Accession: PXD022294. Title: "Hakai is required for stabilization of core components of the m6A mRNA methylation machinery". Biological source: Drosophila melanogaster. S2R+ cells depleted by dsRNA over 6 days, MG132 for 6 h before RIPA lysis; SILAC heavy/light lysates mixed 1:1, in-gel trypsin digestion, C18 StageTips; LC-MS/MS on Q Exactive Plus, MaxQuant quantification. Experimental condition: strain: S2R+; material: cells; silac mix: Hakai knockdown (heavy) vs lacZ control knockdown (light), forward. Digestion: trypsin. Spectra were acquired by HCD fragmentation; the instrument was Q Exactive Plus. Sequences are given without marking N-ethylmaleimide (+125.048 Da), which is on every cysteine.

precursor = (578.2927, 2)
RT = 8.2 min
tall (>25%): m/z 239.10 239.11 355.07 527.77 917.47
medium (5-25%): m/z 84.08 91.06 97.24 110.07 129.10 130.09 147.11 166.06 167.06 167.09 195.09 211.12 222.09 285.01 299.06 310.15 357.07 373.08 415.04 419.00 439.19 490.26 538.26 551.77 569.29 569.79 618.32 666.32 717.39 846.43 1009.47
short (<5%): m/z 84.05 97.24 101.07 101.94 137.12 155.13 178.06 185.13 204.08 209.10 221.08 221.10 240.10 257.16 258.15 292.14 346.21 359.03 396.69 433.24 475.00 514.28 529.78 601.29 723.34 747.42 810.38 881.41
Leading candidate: THAEVQGSAQK
Est. probability: 0.99
Elemental formula: C47H78N16O18 | Calculated mass: 1154.5680 Da | Explained intensity: 59% | Cleavages seen: 10 of 10 | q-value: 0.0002 | Protein match: Molybdenum cofactor synthesis protein cinnamon (cin, P39205) | Neutral mass: 1154.571 Da | Stretches of unproven order: none
Assigned peaks:
| m/z | ion |
|---|---|
| 84.05 | immonium E-H2O |
| 84.08 | immonium K-NH3 |
| 101.07 | immonium Q |
| 110.07 | immonium H |
| 129.10 | y1-H2O |
| 130.09 | y1-NH3 |
| 147.11 | y1 |
| 209.10 | int. HA |
| 211.12 | a2 |
| 221.10 | b2-H2O |
| 239.11 | b2 |
| 257.16 | y2-H2O |
| 258.15 | y2-NH3 |
| 292.14 | b3-H2O |
| 310.15 | b3 |
| 346.21 | y3 |
| 396.69 | b8-H2O^2 |
| 433.24 | y4 |
| 439.19 | b4 |
| 490.26 | y5 |
| 527.77 | y10^2 |
| 538.26 | b5 |
| 569.29 | precursor-H2O^2 |
| 569.79 | precursor-H2O^2 M+1 |
| 601.29 | y6-NH3 |
| 618.32 | y6 |
| 666.32 | b6 |
| 717.39 | y7 |
| 723.34 | b7 |
| 810.38 | b8 |
| 846.43 | y8 |
| 881.41 | b9 |
| 917.47 | y9 |
| 1009.47 | b10 |